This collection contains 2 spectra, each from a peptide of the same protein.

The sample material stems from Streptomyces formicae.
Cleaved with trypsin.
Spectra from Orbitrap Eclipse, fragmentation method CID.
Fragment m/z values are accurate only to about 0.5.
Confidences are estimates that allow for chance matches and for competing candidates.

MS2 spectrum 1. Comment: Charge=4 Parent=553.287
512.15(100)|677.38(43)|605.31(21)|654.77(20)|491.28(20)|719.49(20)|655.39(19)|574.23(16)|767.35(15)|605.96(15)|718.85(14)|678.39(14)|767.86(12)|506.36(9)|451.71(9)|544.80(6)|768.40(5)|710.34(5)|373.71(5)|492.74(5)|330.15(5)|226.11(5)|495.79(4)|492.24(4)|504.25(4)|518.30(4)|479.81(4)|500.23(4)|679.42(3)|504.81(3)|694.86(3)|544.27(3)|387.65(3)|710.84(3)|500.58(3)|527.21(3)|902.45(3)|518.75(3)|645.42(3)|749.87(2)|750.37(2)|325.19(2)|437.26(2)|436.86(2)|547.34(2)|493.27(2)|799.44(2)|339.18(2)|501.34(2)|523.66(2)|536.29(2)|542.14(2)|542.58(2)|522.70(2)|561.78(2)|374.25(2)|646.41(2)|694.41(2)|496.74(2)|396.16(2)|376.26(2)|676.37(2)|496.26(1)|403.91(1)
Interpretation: (tmtpro)-ADWPQVSDHERPLAER
ID confidence: confident, 99%
Competing matches: none
Peak labels: y8++ 504.25 | y10++ 605.31 | y11++ 654.77 | y12++ 718.85 | y13++ 767.35 | y13+++ 512.15 | y14+++ 574.23 | b2+ 491.28 | b3+ 677.38 | b5+ 902.45 | b5++ 451.71 | b2+ 13C 492.24 | b3+ 13C 678.39

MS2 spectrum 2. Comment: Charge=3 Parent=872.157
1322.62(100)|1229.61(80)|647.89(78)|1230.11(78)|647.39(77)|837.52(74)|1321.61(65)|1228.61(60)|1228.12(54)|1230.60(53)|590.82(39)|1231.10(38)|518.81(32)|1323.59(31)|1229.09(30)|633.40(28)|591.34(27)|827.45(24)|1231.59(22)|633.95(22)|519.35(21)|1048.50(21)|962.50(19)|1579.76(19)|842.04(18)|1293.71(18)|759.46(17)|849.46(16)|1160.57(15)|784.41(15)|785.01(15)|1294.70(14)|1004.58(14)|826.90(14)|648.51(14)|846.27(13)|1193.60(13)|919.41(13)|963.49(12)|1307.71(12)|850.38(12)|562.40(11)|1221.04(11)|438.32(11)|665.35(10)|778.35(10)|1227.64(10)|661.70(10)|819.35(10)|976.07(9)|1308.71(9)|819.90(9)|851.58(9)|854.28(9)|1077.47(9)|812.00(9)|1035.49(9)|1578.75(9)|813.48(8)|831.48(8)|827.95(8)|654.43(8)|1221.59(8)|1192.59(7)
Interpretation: (tmtpro)-K(tmtpro)LADSGIPFDLALC(cam)STAAR
ID confidence: confident, 99%
Competing matches: none
Peak labels: y6+ 665.35 | y7+ 778.35 | y8+ 849.46 | y9+ 962.50 | y10+ 1077.47 | y12+ 1321.61 | y12++ 661.70 | y15+ 1578.75 | b4++ 518.81 | b5++ 562.40 | b6++ 590.82 | b7+ 1293.71 | b7++ 647.89 | b10++ 827.45 | b12++ 919.41 | b13++ 976.07 | b18++ 1221.04 | y8-H2O+ 831.48 | y9+ 13C 963.49 | b7+ 13C 1294.70

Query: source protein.
Phosphohistidine phosphatase SixA (KY5_1713c, A0A291Q4R7).

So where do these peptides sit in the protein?
ADWPQVSDHERPLAER (17-32), KLADSGIPFDLALCSTAAR (43-61).

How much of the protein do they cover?
The sequence coverage is 35 of 172 residues, equal to 20%.